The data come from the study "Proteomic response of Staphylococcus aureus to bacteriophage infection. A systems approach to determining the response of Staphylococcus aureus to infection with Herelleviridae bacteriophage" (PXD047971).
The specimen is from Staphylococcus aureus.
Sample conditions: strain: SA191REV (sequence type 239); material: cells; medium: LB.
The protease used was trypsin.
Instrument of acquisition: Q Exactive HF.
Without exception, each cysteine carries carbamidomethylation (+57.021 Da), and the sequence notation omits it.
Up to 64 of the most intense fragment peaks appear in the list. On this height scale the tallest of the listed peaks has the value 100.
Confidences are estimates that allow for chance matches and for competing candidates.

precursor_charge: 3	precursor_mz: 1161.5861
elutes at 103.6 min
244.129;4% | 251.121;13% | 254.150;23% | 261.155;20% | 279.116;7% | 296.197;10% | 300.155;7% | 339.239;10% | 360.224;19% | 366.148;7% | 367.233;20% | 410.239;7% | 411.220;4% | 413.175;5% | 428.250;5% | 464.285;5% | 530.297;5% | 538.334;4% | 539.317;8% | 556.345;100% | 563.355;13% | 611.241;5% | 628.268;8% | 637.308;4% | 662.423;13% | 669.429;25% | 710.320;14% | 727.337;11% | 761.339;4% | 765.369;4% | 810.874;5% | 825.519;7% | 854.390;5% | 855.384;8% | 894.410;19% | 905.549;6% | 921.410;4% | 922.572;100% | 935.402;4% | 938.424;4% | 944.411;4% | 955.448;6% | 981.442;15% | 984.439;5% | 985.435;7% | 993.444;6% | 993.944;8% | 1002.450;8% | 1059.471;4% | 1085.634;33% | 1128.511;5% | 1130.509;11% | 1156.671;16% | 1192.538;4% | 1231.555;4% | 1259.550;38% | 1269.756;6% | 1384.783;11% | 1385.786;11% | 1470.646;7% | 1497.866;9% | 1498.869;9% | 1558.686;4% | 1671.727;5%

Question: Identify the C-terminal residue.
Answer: Lysine (K)

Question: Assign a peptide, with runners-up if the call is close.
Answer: MFSPSPAHFGAEPNSNTNVIDLAYPGVLPVVNK [99%]

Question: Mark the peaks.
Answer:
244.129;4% y2-NH3+ | 251.121;13% a2+ | 254.150;23% int(PGV) | 261.155;20% y2+ | 279.116;7% b2+ | 296.197;10% int(PVV) | 300.155;7% int(DLA) | 339.239;10% ? | 360.224;19% y3+ | 366.148;7% b3+ | 367.233;20% int(PGVL) | 410.239;7% int(PVVN) | 411.220;4% ? | 413.175;5% int(PNSN) | 428.250;5% int(TNVI) | 464.285;5% int(PGVLP) | 530.297;5% ? | 538.334;4% ? | 539.317;8% y5-NH3+ | 556.345;100% y5+ | 563.355;13% int(PGVLPV) | 611.241;5% ? | 628.268;8% int(PNSNTN) | 637.308;4% int(PSPAHF) | 662.423;13% ? | 669.429;25% y6+ | 710.320;14% ? | 727.337;11% ? | 761.339;4% ? | 765.369;4% ? | 810.874;5% ? | 825.519;7% y8+ | 854.390;5% ? | 855.384;8% b8+ | 894.410;19% ? | 905.549;6% y9-NH3+ | 921.410;4% ? | 922.572;100% y9+ | 935.402;4% b18-NH3++ | 938.424;4% ? | 944.411;4% ? | 955.448;6% ? | 981.442;15% ? | 984.439;5% b9-H2O+ | 985.435;7% ? | 993.444;6% b19++ | 993.944;8% b19++ M+1 | 1002.450;8% b9+ | 1059.471;4% b10+ | 1085.634;33% y10+ | 1128.511;5% ? | 1130.509;11% b11+ | 1156.671;16% y11+ | 1192.538;4% ? | 1231.555;4% a12+ | 1259.550;38% b12+ | 1269.756;6% y12+ | 1384.783;11% y13+ | 1385.786;11% y13+ M+1 | 1470.646;7% b14+ | 1497.866;9% y14+ | 1498.869;9% y14+ M+1 | 1558.686;4% ? | 1671.727;5% b16+

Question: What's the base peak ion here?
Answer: Identity of m/z 556.345: y5+ - the last 5 residues (PVVNK), charge 1+.

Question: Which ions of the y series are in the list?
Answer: y2, y3, y5, y6, y8, y9, y10, y11, y12, y13 and y14.

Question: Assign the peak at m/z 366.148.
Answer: The identity of the m/z 366.148 peak is b3+: the first 3 residues (MFS), charge 1+.

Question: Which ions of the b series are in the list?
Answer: b2, b3, b8, b9, b10, b11, b12, b14, b16 and b19.